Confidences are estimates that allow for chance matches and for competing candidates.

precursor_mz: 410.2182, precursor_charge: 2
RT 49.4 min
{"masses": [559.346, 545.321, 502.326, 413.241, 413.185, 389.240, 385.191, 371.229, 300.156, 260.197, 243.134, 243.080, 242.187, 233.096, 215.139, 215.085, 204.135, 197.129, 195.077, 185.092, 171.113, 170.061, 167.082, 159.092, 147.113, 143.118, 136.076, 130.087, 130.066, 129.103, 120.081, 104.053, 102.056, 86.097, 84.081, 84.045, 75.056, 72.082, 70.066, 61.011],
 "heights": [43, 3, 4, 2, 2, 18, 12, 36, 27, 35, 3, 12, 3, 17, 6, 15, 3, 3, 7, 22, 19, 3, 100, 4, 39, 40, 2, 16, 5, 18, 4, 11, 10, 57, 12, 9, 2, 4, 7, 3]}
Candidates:
  EMGIEIK (99%)
Formula: C35H62N8O12S; Error: +1.3 ppm; Matched intensity: 69%; From protein: Cardiolipin synthase (cls, D8DWP6); Organism: Segatella baroniae
Peak assignments:
147.113  y_1+
260.197  y_2+
389.240  y_3+
502.326  y_4+
559.346  y_5+
129.103  y_1-H2O+
130.087  y_1-NH3+
242.187  y_2-H2O+
371.229  y_3-H2O+
243.080  b_2-H2O+
413.185  b_4-H2O+
102.056  a_1+
233.096  a_2+
143.118  int GI-CO
171.113  int GI
215.139  int IE-CO
243.134  int IE
300.156  int GIE
413.241  int GIEI
84.045  immonium E-H2O
84.081  immonium K-NH3
86.097  immonium L/I
104.053  immonium M

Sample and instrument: The sample was taken from Segatella baroniae B14. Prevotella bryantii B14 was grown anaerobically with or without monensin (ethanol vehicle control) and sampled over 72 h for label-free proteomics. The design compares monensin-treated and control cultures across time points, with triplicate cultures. Sample details: strain: B14; material: cells; medium: M2-B. Proteolysis was carried out with trypsin. Measured on Q Exactive HF (HCD).